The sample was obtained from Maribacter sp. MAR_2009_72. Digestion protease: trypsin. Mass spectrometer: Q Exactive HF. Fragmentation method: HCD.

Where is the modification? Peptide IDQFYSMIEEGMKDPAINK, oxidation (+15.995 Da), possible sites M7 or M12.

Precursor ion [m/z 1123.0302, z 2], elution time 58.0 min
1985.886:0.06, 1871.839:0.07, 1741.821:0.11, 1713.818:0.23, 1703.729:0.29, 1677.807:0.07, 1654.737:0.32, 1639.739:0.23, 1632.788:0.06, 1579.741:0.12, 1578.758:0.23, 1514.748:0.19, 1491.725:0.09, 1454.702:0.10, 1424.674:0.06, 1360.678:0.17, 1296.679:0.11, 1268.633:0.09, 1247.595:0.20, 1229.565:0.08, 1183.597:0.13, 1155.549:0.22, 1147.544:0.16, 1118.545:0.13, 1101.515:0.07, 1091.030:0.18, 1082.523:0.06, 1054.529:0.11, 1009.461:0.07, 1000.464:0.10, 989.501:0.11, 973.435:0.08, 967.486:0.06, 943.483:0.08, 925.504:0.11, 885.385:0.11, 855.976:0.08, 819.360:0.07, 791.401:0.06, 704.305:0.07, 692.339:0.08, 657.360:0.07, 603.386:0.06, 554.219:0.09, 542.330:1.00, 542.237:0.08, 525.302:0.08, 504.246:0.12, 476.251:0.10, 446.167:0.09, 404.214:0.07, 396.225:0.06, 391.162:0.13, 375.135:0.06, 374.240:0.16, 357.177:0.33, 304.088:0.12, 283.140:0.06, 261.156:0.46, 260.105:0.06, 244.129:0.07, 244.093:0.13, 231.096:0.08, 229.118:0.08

Evidence: y10 at 1118.545, y11 at 1247.595 and y12 at 1360.678. Fits M12. Does not fit M7. Site assignment: M12 (IDQFYSMIEEGM(+15.99)KDPAINK).

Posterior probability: 0.99
Peaks accounted for: 261.156 = y2; 374.240 = y3; 542.330 = y5; 657.360 = y6; 989.501 = y9; 1118.545 = y10; 1247.595 = y11; 1360.678 = y12; 1491.725 = y13; 1578.758 = y14; 1741.821 = y15; 229.118 = b2; 357.177 = b3; 504.246 = b4; 885.385 = b7; 1703.729 = b14; 244.129 = y2-NH3; 525.302 = y5-NH3; 1183.597 = y11-CH4SO; 1296.679 = y12-CH4SO; 1514.748 = y14-CH4SO; 1677.807 = y15-CH4SO; 1000.464 = y17-NH3 2+; 1639.739 = b14-CH4SO; 476.251 = a4; 1091.030 = p-CH4SO 2+; 244.093 = int. DQ; 391.162 = int. DQF; 396.225 = int. PAIN